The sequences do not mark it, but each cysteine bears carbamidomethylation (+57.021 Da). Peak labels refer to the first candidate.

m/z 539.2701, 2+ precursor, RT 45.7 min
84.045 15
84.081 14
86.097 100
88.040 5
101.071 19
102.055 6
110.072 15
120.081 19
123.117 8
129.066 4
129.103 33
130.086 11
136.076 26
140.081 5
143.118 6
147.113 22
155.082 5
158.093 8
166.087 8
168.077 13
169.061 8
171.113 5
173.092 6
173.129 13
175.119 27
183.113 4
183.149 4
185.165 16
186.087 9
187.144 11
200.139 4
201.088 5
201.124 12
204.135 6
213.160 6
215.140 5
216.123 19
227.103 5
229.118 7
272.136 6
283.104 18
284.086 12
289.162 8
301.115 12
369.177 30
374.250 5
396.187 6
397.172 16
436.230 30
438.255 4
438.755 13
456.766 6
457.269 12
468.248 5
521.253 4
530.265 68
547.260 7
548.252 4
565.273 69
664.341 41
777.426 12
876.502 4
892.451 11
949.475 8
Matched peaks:
immonium L/I	86.097
y4	565.273
prec-H2O²⁺	530.265
y5	664.341
y3	436.230
y1	175.119
a1	101.071
immonium F	120.081
b3-H2O	283.104
int(LV-CO)	185.165
b4-NH3	397.172
immonium E-H2O	84.045
b2-H2O	168.077
y6	777.426
int(DL-CO)	201.124
b3	301.115
b3-NH3	284.086
y7	892.451
b2	186.087
y8	949.475
a2	158.093
y2	289.162
b2-NH3	169.061
int(DL)	229.118
y4-H2O	547.260
immonium E	102.055
b4-H2O	396.187
int(LV)	213.160
y2-NH3	272.136
immonium D	88.040
Potential peptides:
  QGDLVEFNR	0.99
Elemental formula: C46H72N14O16; Calculated mass: 1076.5251 Da; Mass error: +0.5 ppm; Intensity explained: 64%; Backbone bonds with an ion: 8 of 8; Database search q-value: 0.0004; Precursor neutral mass: 1076.526 Da

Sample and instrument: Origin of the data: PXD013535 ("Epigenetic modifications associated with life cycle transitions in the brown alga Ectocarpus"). Species: Ectocarpus siliculosus. Sample details: strain: Ec32; material: histones from isolated nuclei; extract: acid-extracted histones, SDS-PAGE gel band, protease digest. Peptides were produced with trypsin as the protease. How were the spectra acquired? On Q Exactive HF-X, using HCD.